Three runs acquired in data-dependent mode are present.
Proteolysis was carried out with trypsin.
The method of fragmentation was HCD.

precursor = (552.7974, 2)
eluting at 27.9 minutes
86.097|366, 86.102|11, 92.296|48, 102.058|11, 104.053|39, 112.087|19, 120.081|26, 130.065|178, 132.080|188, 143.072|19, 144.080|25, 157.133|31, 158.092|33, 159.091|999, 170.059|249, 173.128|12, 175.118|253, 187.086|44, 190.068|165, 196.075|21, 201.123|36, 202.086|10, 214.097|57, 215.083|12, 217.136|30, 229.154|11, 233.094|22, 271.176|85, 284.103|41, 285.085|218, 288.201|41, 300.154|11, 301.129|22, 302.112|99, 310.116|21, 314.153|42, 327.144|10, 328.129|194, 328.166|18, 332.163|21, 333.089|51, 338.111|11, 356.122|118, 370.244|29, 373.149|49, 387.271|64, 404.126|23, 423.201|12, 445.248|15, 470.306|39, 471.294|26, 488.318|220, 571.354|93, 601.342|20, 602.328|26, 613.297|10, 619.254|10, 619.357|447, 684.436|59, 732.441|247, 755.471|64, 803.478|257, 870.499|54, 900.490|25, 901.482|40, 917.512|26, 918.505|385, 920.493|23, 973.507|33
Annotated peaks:
175.118 y1
288.201 y2
387.271 y3
488.318 y4
619.357 y5
732.441 y6
803.478 y7
918.505 y8
302.112 b2
373.149 b3
158.092 y1-17
271.176 y2-17
370.244 y3-17
470.306 y4-18
471.294 y4-17
601.342 y5-18
602.328 y5-17
900.490 y8-18
901.482 y8-17
284.103 b2-18
285.085 b2-17
356.122 b3-17
173.128 int TV-28
201.123 int TV
215.083 int MT-18
233.094 int MT
300.154 int N[Deamidated]AI
314.153 int MTV-18
332.163 int MTV
445.248 int IMTV
86.097 imm. L/I
104.053 imm. M
112.087 imm. R-17
159.091 imm. W
Rank 1: WN[Deamidated]AIMTVLR (0.99)
Matched intensity: 70%
Bond coverage: 8 of 8
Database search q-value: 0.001
Measured neutral mass: 1103.580 Da